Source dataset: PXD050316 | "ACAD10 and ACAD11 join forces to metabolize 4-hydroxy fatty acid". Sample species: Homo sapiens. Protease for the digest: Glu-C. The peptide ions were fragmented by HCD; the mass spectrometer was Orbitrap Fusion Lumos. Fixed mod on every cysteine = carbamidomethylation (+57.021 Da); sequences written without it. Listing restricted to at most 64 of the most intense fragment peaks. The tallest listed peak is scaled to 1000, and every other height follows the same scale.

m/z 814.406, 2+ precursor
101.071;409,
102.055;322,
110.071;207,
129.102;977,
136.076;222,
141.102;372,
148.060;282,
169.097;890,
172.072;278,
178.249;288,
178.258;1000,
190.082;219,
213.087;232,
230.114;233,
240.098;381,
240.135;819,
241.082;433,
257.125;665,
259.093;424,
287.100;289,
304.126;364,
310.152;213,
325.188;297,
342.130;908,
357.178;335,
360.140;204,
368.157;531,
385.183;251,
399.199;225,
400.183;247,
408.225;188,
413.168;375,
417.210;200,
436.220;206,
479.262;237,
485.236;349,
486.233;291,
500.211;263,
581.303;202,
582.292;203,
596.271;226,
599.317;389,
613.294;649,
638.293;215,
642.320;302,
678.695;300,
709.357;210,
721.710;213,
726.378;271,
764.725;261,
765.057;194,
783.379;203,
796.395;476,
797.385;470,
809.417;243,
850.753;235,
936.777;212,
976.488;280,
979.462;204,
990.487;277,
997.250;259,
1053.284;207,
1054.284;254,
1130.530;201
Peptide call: IDQQQLTQQQLNGN, 99%
Modified residues: none
Theoretical neutral mass: 1626.7962 Da
Bonds covered: 7 of 13
Source protein: PHD finger protein 6 (PHF6, Q8IWS0)
Protein positions: 352-365
Order taken from the database: I1-Q3, T7-Q10, G13-N14
Labelled peaks:
101.071;409 [imm. Q],
102.055;322 [none],
110.071;207 [none],
129.102;977 [none],
136.076;222 [none],
141.102;372 [none],
148.060;282 [none],
169.097;890 [none],
172.072;278 [y2-H2O],
178.249;288 [none],
178.258;1000 [none],
190.082;219 [y2],
213.087;232 [none],
230.114;233 [none],
240.098;381 [none],
240.135;819 [none],
241.082;433 [none],
257.125;665 [none],
259.093;424 [none],
287.100;289 [y3-NH3],
304.126;364 [y3],
310.152;213 [none],
325.188;297 [none],
342.130;908 [none],
357.178;335 [b3],
360.140;204 [none],
368.157;531 [none],
385.183;251 [none],
399.199;225 [y4-H2O],
400.183;247 [y4-NH3],
408.225;188 [none],
413.168;375 [none],
417.210;200 [y4],
436.220;206 [none],
479.262;237 [none],
485.236;349 [b4],
486.233;291 [none],
500.211;263 [none],
581.303;202 [none],
582.292;203 [none],
596.271;226 [b5-NH3],
599.317;389 [none],
613.294;649 [b5],
638.293;215 [none],
642.320;302 [none],
678.695;300 [none],
709.357;210 [b6-NH3],
721.710;213 [none],
726.378;271 [b6],
764.725;261 [none],
765.057;194 [none],
783.379;203 [none],
796.395;476 [none],
797.385;470 [none],
809.417;243 [b7-H2O],
850.753;235 [none],
936.777;212 [none],
976.488;280 [none],
979.462;204 [none],
990.487;277 [none],
997.250;259 [none],
1053.284;207 [none],
1054.284;254 [none],
1130.530;201 [none]